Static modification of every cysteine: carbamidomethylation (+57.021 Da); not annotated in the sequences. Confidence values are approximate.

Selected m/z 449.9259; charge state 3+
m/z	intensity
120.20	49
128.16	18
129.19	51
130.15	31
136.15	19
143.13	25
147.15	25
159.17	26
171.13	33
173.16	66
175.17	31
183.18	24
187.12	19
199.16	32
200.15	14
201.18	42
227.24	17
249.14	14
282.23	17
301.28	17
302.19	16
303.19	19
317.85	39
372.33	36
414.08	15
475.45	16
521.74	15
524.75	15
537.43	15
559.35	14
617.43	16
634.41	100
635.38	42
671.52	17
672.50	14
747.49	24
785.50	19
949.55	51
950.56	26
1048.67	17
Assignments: y1 +R at 175.17 | y2 +K at 303.19 | y4 +FS at 537.43 | y5 +P at 634.41 | y6 +I at 747.49 | y8 +SD at 949.55 | y8++ at 475.45 | y9 +V at 1048.67 | y9++ at 524.75 | b2 +VT at 201.18 | b6++ at 301.28 | y5-NH3 at 617.43 | b2-H2O at 183.18 | b3-H2O at 282.23 | a2 at 173.16 | Imm-F at 120.20 | y5 iso1 at 635.38 | y8 iso1 at 950.56
Peptide candidates:
1) VTVVSDIPFSKR - very strong
PTMs: none
Precursor error: +0.1 ppm
Bond coverage: 8 of 11
Source protein: Large ribosomal subunit protein eL22 (A0A913Y2Q4)
Residues: 66-77
Precursor neutral mass: 1346.756 Da
Residues whose order the peaks leave open: V1-T2, S5-D6, F9-S10

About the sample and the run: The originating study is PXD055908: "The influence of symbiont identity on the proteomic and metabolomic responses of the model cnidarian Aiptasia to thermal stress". The sample comes from Exaiptasia diaphana. Conditions of this sample: material: host tissue fraction (symbionts removed). The proteins had been digested by trypsin. The peptide ions were fragmented by HCD; the mass spectrometer was Orbitrap Fusion Lumos. The fragment scans are low resolution (about ±0.5 m/z).